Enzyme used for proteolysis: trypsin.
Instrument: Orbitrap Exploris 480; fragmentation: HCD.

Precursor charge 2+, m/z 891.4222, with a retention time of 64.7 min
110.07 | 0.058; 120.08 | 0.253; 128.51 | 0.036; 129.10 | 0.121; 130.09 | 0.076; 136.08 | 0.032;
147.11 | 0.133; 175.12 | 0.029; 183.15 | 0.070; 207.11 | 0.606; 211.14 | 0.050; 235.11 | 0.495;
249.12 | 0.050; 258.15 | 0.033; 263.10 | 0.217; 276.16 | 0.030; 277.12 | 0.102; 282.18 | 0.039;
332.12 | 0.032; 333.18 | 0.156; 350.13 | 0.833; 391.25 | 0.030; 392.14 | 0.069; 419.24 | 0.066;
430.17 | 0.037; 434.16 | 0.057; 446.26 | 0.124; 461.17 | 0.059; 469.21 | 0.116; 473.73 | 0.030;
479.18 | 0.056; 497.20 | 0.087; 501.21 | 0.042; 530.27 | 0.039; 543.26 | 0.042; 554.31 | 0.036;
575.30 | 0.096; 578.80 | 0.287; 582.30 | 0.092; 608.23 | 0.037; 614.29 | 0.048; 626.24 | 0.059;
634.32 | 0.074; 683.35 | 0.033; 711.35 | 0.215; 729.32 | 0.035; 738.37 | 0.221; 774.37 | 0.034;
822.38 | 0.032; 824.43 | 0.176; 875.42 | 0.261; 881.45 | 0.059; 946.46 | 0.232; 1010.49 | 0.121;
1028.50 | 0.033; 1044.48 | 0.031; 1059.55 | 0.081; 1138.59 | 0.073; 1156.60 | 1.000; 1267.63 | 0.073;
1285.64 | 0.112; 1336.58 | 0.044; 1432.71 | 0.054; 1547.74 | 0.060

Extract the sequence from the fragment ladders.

A precursor at m/z 891.4222 with charge 2+ means a neutral mass of 1780.830 Da.

y ladder, starting at 19.018 for water plus a proton, read from the C-terminus:
y1 147.11: +128.09 = K
y2 276.16: +129.05 = E
y3 333.18: +57.02 = G
y4 446.26: +113.08 = L/I
y5 575.30: +129.04 = E
y6 738.37: +163.07 = Y
y7 875.42: +137.05 = H
y8 946.46: +71.04 = A
y9 1059.55: +113.09 = L/I
y10 1156.60: +97.05 = P
y11 1285.64: +129.04 = E
y12 1432.71: +147.07 = F
y13 1547.74: +115.03 = D
Last y ion to whole peptide (MH+): 234.10 = a gap, perhaps A + Y, or F + S, or H + P

b ions, from the N-terminus, starting at a proton (1.007):
b2 235.11: +234.10 = a gap, perhaps A + Y, or F + S, or H + P
b3 350.13: +115.02 = D
b4 497.20: +147.07 = F
b5 626.24: +129.04 = E
b? 1044.48: +418.24 = a stretch of undetermined residues
b? 1336.58: +292.10 = a gap, perhaps E + Y

Partial sequence: [234.10 Da]DFEPLAHYELGEK. Each L may be isoleucine.

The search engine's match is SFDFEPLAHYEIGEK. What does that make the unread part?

- SF: calculated 234.100, observed 234.10
Whole peptide: calculated 1780.831 Da, measured 1780.830.

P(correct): 99%
Fragment annotation: y1 = 147.11 | y2 = 276.16 | y3 = 333.18 | y4 = 446.26 | y5 = 575.30 | y6 = 738.37 | y7 = 875.42 | y8 = 946.46 | y8²⁺ = 473.73 | y9 = 1059.55 | y9²⁺ = 530.27 | y10 = 1156.60 | y10²⁺ = 578.80 | y11 = 1285.64 | y12 = 1432.71 | y13 = 1547.74 | y13²⁺ = 774.37 | b2 = 235.11 | b3 = 350.13 | b4 = 497.20 | b5 = 626.24 | b9 = 1044.48 | b11 = 1336.58 | y1-H2O = 129.10 | y1-NH3 = 130.09 | y2-H2O = 258.15 | y10-H2O = 1138.59 | y11-H2O = 1267.63 | y11-H2O²⁺ = 634.32 | b3-H2O = 332.12 | b5-H2O = 608.23 | a2 = 207.11 | a4 = 469.21 | int PL-CO = 183.15 | int PL = 211.14 | int FE-CO = 249.12 | int FD = 263.10 | int FE = 277.12 | int PLA = 282.18 | int DFE = 392.14 | int PLAH = 419.24 | int HYE = 430.17 | int AHYE = 501.21 | int HYEI = 543.26 | int PLAHY = 582.30 | int PLAHYE = 711.35 | H immonium = 110.07 | F immonium = 120.08 | Y immonium = 136.08